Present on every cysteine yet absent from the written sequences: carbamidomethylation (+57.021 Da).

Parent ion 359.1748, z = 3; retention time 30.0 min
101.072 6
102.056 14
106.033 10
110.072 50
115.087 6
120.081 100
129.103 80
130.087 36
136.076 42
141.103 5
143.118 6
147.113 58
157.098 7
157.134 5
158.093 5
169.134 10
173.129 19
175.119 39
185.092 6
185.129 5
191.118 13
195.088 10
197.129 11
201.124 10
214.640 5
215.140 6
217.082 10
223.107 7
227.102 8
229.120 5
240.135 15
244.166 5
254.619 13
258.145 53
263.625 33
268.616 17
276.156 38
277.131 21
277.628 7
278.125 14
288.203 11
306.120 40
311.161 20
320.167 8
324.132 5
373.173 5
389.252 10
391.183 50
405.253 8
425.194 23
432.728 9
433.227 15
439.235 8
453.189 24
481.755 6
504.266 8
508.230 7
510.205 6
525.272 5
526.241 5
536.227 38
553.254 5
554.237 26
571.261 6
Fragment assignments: y1 +K 147.113, y2 +E 276.156, y3 +D 391.183, y4 +I 504.266, b3 +EGH 324.132, y1-H2O 129.103, y1-NH3 130.087, y2-H2O 258.145, y3-H2O 373.173, b3-H2O 306.120, b4-H2O 453.189, b5-H2O 554.237, a1 102.056, internal-GH 195.088, internal-TI-H2O 197.129, internal-ID-CO 201.124, internal-TI 215.140, internal-ID 229.120, immonium H 110.072, immonium F 120.081
First choice: EGHFTIDEK (99%)
Modified residues: none | Molecular formula: C47H70N12O17 | Observed mass: 1074.503 Da | Residues whose order the peaks leave open: E1-H3, F4-T5

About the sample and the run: Proteins were digested with trypsin. Setup: Q Exactive, HCD.